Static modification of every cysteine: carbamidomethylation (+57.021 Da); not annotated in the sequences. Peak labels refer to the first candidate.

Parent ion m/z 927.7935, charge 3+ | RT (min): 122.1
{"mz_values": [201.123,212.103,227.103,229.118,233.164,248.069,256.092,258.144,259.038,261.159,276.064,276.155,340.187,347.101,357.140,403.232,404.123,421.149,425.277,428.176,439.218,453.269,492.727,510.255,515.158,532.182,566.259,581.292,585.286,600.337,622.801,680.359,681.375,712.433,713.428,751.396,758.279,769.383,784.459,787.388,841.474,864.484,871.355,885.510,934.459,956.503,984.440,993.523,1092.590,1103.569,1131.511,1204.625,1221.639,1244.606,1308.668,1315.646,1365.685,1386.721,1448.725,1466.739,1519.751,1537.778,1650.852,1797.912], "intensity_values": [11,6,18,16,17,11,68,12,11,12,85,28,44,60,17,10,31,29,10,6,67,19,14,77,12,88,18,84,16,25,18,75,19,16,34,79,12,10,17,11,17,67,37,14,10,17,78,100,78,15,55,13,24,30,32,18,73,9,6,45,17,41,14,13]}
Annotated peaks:
- 276.155: y2
- 439.218: y3
- 510.255: y4
- 581.292: y5
- 680.359: y6
- 751.396: y7
- 864.484: y8
- 993.523: y9
- 1092.590: y10
- 1221.639: y11
- 1308.668: y12
- 1365.685: y13
- 1466.739: y14
- 1537.778: y15
- 769.383: y15++
- 1650.852: y16
- 1797.912: y17
- 276.064: b2
- 347.101: b3
- 404.123: b4
- 532.182: b5
- 758.279: b7
- 871.355: b8
- 984.440: b9
- 1131.511: b10
- 1244.606: b11
- 1315.646: b12
- 258.144: y2-H2O
- 1448.725: y14-H2O
- 1519.751: y15-H2O
- 515.158: b5-NH3
- 248.069: a2
- 201.123: internal EV-CO
- 227.103: internal PE
- 229.118: internal EV
- 233.164: internal IF-CO
- 261.159: internal IF
- 340.187: internal PEL
- 453.269: internal PELI
- 600.337: internal PELIF
Top hit: DCAGQPELIFIATGSEVELAVAAYEK
Estimated probability: 99%
Molecular formula: C123H193N29O42S; Calculated mass: 2780.3579 Da; Matched intensity: 80%; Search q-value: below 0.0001; Source protein: Transketolase 1 (tktA, P27302)

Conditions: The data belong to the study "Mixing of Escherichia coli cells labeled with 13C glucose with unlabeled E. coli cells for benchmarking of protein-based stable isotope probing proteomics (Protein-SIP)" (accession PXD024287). Species of origin: Escherichia coli. Experimental condition: strain: K-12; material: cell pellet; medium: M9 minimal medium with glucose. The proteins underwent trypsin digestion. Instrument = Q Exactive Plus; fragmentation = HCD.